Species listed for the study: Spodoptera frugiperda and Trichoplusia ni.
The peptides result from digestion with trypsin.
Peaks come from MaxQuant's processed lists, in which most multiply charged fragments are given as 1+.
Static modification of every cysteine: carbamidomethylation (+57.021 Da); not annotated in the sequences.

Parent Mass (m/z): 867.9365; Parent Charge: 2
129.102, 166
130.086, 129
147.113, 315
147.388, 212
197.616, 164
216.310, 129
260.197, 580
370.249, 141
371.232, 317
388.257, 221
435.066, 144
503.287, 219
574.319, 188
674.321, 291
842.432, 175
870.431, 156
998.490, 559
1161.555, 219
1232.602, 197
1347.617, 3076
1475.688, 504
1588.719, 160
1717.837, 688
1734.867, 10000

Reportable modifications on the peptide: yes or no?
No reportable modification.

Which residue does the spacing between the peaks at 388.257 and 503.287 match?
Between the peaks lies a gap of 115.030, matching aspartate (D), for which the residue mass is 115.027.

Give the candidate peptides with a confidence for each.
APTVSREEQYADQLK
Estimated confidence: very strong, 99%

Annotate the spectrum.
m/z 129.102: y1-H2O
m/z 130.086: y1-NH3
m/z 147.113: y1
m/z 260.197: y2
m/z 371.232: y3-NH3
m/z 388.257: y3
m/z 503.287: y4
m/z 574.319: y5
m/z 674.321: b12++
m/z 870.431: b8
m/z 998.490: b9
m/z 1161.555: b10
m/z 1232.602: b11
m/z 1347.617: b12
m/z 1475.688: b13
m/z 1734.867: parent

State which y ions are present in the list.
y1, y2, y3, y4 and y5.

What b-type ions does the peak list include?
b8, b9, b10, b11, b12 and b13.